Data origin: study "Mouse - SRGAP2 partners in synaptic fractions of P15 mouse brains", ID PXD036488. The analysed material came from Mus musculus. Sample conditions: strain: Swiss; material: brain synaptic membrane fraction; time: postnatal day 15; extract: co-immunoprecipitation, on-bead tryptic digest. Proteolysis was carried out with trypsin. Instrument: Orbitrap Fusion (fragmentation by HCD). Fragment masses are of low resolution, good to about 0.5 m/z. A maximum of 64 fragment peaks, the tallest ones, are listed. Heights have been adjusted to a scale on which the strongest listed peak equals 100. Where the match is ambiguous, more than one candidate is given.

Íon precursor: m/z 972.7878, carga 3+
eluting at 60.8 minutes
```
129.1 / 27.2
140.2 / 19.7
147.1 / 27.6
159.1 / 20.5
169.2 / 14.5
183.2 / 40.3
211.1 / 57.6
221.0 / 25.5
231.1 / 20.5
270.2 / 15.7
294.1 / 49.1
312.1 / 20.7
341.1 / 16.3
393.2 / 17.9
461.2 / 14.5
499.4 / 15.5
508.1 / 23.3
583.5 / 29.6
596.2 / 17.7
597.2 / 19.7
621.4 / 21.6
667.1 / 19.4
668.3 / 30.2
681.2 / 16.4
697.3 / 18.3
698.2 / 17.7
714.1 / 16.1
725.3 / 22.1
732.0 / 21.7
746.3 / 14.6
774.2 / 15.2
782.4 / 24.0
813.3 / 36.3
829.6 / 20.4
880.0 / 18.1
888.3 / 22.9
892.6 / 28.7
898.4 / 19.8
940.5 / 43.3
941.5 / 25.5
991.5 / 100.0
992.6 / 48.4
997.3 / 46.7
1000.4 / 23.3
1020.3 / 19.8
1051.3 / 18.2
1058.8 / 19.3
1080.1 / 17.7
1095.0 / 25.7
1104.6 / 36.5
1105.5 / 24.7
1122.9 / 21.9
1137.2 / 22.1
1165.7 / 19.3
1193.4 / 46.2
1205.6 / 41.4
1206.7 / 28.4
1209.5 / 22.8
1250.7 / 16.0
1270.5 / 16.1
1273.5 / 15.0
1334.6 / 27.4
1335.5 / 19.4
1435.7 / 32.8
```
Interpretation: AEEHEESQGPVGTETETINQQLDVFK selected as M+1 (prob. 80%); alternatively something unlisted (prob. 20%)
Precursor neutral mass: 2915.342 Da (M+1 peak)
Identified fragments: {"129.1": "y1-H2O", "147.1": "y1", "294.1": "y2", "312.1": "b3-H2O", "393.2": "y3", "499.4": "b9++", "508.1": "y4", "596.2": "b5", "597.2": "b11++", "621.4": "y5", "668.3": "y11++ or b13-NH3++", "697.3": "a6", "725.3": "b6", "732.0": "b14-H2O++", "940.5": "b8", "941.5": "b8 M+1", "991.5": "y8", "992.6": "y8 M+1", "997.3": "b9", "1020.3": "b19++", "1104.6": "y9", "1105.5": "y9 M+1", "1193.4": "b11", "1205.6": "y10", "1206.7": "y10 M+1", "1334.6": "y11", "1335.5": "y11 M+1", "1435.7": "y12"}